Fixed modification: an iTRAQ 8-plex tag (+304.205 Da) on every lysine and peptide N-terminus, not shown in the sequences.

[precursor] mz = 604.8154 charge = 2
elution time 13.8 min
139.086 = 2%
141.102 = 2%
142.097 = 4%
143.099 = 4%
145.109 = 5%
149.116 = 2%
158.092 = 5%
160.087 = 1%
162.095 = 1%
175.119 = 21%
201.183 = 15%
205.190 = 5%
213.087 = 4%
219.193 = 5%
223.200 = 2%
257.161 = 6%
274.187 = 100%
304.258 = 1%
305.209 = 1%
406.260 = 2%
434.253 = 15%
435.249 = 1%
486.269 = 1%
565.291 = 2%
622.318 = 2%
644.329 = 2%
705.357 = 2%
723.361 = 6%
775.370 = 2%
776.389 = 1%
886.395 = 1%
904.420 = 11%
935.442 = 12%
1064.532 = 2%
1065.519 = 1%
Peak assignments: 274.187 y2, 175.119 y1, 434.253 b1, 935.442 b6, 257.161 y2-17, 723.361 b4, 158.092 y1-17, 213.087 int(PD), 565.291 b2, 622.318 b3, 775.370 y7, 644.329 y6, 705.357 b4-18, 406.260 a1, 305.209 whole tag, 486.269 y4
Candidate: EMGTPDVR (prob. 0.99)
Modified residues: only the fixed ones
Elemental formula: C43[13C]7H85N14[15N]O17S
Calculated mass: 1207.6174 Da
Precursor mass error: -0.9 ppm
Share of listed intensity explained: 73%
Bonds covered: 6 of 7
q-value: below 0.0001
Protein: Large ribosomal subunit protein eL31 (A0A3Q1HGK5)
Residues: 55-62
Protein's organism: Acanthochromis polyacanthus
Measured neutral mass: 1207.616 Da

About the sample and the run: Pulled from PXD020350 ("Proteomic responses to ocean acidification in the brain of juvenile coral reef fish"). Taxon: Acanthochromis polyacanthus. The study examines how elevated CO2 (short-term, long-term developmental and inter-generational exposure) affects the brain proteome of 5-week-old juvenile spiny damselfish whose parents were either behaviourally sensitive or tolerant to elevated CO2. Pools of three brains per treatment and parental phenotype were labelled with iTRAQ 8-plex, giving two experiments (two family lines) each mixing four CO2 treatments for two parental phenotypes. The protein sample was treated with trypsin for digestion. The data come from Q Exactive HF.